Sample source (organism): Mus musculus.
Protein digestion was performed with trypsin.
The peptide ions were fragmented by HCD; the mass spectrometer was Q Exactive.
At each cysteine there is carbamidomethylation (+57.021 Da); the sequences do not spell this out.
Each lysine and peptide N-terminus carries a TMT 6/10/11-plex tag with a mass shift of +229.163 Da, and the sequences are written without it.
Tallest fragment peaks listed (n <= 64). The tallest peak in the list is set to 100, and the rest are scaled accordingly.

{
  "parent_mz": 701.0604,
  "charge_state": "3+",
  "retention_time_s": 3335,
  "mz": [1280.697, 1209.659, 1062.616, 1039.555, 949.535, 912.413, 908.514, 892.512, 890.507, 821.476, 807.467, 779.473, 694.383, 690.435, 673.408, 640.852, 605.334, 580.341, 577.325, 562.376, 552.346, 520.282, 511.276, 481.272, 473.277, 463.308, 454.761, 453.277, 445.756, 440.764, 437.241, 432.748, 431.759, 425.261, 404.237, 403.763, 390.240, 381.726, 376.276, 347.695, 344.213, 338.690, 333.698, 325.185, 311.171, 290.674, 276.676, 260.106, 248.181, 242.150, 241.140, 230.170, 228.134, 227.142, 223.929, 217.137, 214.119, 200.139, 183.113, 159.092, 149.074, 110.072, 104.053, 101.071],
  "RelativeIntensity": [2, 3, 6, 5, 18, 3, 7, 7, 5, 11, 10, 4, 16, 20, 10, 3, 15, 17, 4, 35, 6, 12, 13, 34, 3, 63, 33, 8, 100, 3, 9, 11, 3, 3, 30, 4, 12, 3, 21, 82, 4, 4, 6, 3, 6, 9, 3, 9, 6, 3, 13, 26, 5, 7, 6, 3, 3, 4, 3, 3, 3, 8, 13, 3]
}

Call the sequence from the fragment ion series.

Precursor (3+) at m/z 701.0604: neutral mass 2100.159 Da.

y series read C-terminus first; origin at water plus a proton (19.018):
y1 376.276: +357.258 = K(+229.16)
y2 463.308: +87.032 = S
y3 562.376: +99.068 = V
y4 690.435: +128.059 = Q
y5 821.476: +131.041 = M
y6 892.512: +71.036 = A
y7 949.535: +57.023 = G
y8 1062.616: +113.081 = L/I
The whole peptide (MH+) lies 1038.55 above the last y ion, matching a gap, left open

b series, N-terminal residue first, counted from a proton (1.007):
b? 344.213: +343.206 = maybe N, or G + G, after taking off the terminal +229.16
b? 481.272: +137.059 = H
b? 580.341: +99.069 = V
b? 694.383: +114.042 = N
b? 807.467: +113.084 = L/I
b? 908.514: +101.047 = T
b? 1039.555: +131.041 = M
b? 1209.659: +170.104 = a mass that would fit A + V, or G + L/I
b? 1280.697: +71.038 = A

These singly charged ions give only part of the sequence: <gap 343.206>HVNLTMLGAMQVSK. L = Leu or Ile.

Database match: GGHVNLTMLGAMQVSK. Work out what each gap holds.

(tmt)-GG accounts for the 343.206 gap (calc. 343.206).
Peptide mass: 2100.159 Da (calculated).

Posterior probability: 99%
Assigned peaks: 376.276 is y1; 463.308 is y2; 562.376 is y3; 690.435 is y4; 821.476 is y5; 892.512 is y6; 949.535 is y7; 1062.616 is y8; 344.213 is b2; 481.272 is b3; 241.140 is b3++; 580.341 is b4; 290.674 is b4++; 694.383 is b5; 347.695 is b5++; 807.467 is b6; 404.237 is b6++; 908.514 is b7; 454.761 is b7++; 1039.555 is b8; 520.282 is b8++; 1209.659 is b10; 605.334 is b10++; 1280.697 is b11; 640.852 is b11++; 673.408 is y4-NH3; 338.690 is b5-H2O++; 890.507 is b7-H2O; 445.756 is b7-H2O++; 511.276 is b8-H2O++; 453.277 is a3; 552.346 is a4; 779.473 is a6; 200.139 is int. NL-CO; 214.119 is int. VN; 228.134 is int. NL; 242.150 is int. LGA; 260.106 is int. MQ; 101.071 is immonium Q; 104.053 is immonium M; 110.072 is immonium H; 230.170 is tag ion